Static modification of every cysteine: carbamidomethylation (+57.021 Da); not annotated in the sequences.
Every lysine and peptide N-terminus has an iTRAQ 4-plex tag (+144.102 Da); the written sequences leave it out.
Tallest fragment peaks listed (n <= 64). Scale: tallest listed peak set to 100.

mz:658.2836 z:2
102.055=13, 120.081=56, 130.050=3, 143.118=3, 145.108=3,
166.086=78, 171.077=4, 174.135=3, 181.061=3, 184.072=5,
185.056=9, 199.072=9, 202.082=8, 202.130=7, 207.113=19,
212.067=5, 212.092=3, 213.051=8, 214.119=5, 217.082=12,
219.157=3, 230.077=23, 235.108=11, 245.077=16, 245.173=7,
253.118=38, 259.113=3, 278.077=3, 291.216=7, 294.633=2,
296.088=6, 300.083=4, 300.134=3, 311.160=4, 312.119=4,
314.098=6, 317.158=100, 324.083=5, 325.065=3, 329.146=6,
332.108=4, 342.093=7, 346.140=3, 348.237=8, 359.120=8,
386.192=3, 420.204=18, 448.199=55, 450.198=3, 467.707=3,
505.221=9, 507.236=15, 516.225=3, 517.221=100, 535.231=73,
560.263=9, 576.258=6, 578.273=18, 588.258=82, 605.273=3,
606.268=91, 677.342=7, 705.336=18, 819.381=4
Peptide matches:
* GDMSAVNDESF [0.99]
Formula: C51[13C]3H82N13[15N]O22S | Calculated mass: 1314.5520 Da | Cleavages seen: 9 of 10 | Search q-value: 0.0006 | Organism: Homo sapiens | Measured neutral mass: 1314.553 Da | Residues whose order the peaks leave open: D8-E9
Peak assignments:
| m/z | ion |
|---|---|
| 102.055 | Imm-E |
| 120.081 | Imm-F |
| 145.108 | tag ion |
| 166.086 | y1 |
| 174.135 | a1 |
| 199.072 | internal ES-H2O |
| 202.082 | internal ND-CO |
| 202.130 | b1 |
| 214.119 | internal VN |
| 217.082 | internal ES |
| 230.077 | internal ND |
| 235.108 | y2-H2O |
| 245.077 | internal DE |
| 253.118 | y2 |
| 314.098 | internal DES-H2O |
| 317.158 | b2 |
| 329.146 | internal VND |
| 332.108 | internal DES |
| 359.120 | internal NDE |
| 420.204 | a3 |
| 448.199 | b3 |
| 507.236 | a4 |
| 517.221 | b4-H2O |
| 535.231 | b4 |
| 578.273 | a5 |
| 588.258 | b5-H2O |
| 606.268 | b5 |
| 677.342 | a6 |
| 705.336 | b6 |
| 819.381 | b7 |

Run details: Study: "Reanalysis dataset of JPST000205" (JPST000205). The sample derives from Homo sapiens. Sample details: strain: HCT116; material: cells; health: colorectal cancer; itraq mix: metastatic clone (116, 117) vs non-metastatic parent clone (114, 115). The proteins underwent trypsin digestion. Instrument = LTQ Orbitrap Velos.